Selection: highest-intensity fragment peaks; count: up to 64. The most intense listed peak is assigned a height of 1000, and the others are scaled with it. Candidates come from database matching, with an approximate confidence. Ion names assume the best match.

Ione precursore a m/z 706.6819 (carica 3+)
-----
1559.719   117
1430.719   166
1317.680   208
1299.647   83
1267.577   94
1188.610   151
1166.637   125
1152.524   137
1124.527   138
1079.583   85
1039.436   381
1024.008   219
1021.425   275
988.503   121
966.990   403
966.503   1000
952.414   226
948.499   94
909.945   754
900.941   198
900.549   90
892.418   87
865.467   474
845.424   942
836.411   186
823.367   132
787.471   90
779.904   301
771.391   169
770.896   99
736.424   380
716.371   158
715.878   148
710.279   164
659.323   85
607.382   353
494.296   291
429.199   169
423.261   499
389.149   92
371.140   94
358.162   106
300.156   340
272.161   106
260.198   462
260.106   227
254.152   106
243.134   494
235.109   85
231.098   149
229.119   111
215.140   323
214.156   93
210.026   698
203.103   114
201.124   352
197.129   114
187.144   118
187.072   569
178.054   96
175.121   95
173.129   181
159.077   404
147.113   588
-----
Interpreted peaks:
147.113	y1
159.077	a2
173.129	internal SL-CO
187.072	b2
187.144	internal LT-CO
197.129	internal LT-H2O
201.124	internal SL
203.103	internal TE-CO
215.140	internal LT
229.119	internal DL
231.098	internal TE
235.109	internal AY
243.134	internal LE
260.106	internal MQ
260.198	y2
272.161	a3
300.156	b3
358.162	internal DLE
371.140	internal EMQ-H2O
389.149	internal EMQ
423.261	y3
429.199	b4
494.296	y4
607.382	y5
715.878	y12++
736.424	y6
770.896	y13-H2O++
771.391	y13-NH3++
779.904	y13++
836.411	y14-H2O++
845.424	y14++
865.467	y7
900.941	y15-H2O++
909.945	y15++
948.499	y8-H2O
952.414	b8
1021.425	b9-H2O
1024.008	y17++
1039.436	b9
1124.527	a10
1152.524	b10
1166.637	y10
1299.647	y11-H2O
Likeliest peptide: ADLEMQIESLTEELAYLK + a sodium ion in place of a proton (+21.982 Da) (site open) (90%)
Protein match: Keratin, type I cytoskeletal 10 (KRT10, P13645); Residues: 267-284; Organism: Homo sapiens; Precursor neutral mass: 2117.024 Da

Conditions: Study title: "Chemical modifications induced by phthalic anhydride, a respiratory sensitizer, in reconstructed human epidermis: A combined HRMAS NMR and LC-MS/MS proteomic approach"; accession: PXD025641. The sample was prepared from Homo sapiens. Conditions of this sample: material: reconstructed human epidermis. The protease used was trypsin. Instrument = Q Exactive HF.